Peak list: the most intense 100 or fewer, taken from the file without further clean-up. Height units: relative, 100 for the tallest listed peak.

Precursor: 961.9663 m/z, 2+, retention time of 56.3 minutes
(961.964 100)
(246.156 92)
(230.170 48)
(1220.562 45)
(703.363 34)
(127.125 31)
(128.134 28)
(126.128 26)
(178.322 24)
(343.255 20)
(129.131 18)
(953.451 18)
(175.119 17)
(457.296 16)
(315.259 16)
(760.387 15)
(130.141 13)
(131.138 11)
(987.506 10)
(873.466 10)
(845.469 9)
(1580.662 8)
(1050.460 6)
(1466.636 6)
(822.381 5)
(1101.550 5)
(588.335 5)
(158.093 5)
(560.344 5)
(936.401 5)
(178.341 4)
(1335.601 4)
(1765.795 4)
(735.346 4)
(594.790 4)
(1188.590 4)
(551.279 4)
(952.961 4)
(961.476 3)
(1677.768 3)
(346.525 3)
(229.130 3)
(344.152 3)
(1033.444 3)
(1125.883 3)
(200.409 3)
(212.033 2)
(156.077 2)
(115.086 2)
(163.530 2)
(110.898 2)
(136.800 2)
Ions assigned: 175.119 y1, 246.156 y2, 735.346 y7, 822.381 y8, 1050.460 y10, 1220.562 y12, 1335.601 y13, 1466.636 y14, 1580.662 y15, 343.255 b1, 457.296 b2, 588.335 b3, 703.363 b4, 760.387 b5, 873.466 b6, 987.506 b7, 1101.550 b8, 1188.590 b9, 1677.768 b14, 158.093 y1-17, 229.130 y2-17, 344.152 y3-17, 1033.444 y10-17, 315.259 a1, 560.344 a3, 845.469 a6, 952.961 precursor-18^2+, 953.451 precursor-17^2+, 961.964 precursor^2+, 230.170 intact tag, 126.128 tag reporter, 127.125 tag reporter, 128.134 tag reporter, 129.131 tag reporter, 130.141 tag reporter, 131.138 tag reporter
Candidates:
- [+229.1629]-INMN[+0.9840]GINNSSGMVDAR	very high, 99%
Calculated monoisotopic mass: 1921.9189 Da; Cleavages seen: 11 of 15; Protein: Ubiquitin-conjugating enzyme E2 variant 2 (UBE2V2, Q15819); Protein positions: 86-101; Organism: Homo sapiens; Precursor neutral mass: 1921.918 Da; Stretches of unproven order: S10-D14

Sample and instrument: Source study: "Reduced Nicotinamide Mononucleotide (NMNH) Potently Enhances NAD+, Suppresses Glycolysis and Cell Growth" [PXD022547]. The sample derives from Homo sapiens. The sample: material: cultured cells. Protease: trypsin. Spectra were acquired by HCD fragmentation; the instrument was Orbitrap Fusion Lumos.